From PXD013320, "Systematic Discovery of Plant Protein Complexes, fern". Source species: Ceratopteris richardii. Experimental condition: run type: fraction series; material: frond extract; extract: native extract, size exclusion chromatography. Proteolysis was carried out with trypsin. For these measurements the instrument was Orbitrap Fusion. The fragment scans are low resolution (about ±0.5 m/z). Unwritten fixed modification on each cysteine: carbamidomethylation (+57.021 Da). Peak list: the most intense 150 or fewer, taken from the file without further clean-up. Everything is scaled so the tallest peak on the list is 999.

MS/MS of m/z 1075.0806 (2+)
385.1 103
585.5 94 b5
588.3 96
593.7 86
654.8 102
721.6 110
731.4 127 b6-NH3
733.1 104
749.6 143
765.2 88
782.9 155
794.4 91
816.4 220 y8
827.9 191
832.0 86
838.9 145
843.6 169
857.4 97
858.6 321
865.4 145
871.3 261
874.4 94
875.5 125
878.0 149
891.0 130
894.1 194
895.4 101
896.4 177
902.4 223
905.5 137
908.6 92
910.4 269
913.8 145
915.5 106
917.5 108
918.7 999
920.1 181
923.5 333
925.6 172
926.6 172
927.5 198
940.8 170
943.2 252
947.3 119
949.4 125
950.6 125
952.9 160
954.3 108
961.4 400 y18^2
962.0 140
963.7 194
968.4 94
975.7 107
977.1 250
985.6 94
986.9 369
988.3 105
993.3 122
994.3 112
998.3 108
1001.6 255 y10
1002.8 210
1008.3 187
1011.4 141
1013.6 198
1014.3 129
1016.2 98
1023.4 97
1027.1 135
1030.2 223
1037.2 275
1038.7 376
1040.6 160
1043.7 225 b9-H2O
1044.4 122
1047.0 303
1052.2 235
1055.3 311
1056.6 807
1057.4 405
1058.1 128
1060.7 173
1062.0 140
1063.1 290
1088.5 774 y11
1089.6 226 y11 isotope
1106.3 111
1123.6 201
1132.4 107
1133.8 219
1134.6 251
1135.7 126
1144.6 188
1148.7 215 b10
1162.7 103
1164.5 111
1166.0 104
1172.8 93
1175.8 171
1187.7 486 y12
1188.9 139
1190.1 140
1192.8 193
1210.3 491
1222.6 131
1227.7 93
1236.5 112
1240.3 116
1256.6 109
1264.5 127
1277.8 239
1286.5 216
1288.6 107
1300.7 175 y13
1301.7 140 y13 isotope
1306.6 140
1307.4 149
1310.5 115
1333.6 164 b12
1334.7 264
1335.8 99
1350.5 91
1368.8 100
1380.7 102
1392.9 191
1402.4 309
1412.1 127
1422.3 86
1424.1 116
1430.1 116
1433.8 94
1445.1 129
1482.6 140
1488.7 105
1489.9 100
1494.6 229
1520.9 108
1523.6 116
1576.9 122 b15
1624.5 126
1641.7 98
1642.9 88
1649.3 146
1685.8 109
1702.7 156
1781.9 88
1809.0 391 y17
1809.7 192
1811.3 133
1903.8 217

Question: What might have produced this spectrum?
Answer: QVLPFYTLVSGQGDAVDLVK
P(correct): 99%

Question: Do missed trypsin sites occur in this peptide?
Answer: Zero missed sites.

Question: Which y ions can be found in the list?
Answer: y8, y10, y11, y12, y13, y17 and y18.

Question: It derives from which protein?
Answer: Metallo-beta-lactamase domain-containing protein (KP509_08G005800, A0A8T2U5I8), residues 257 to 276.

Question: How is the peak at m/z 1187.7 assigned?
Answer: m/z 1187.7, ion y12, the last 12 residues (VSGQGDAVDLVK), charge 1+.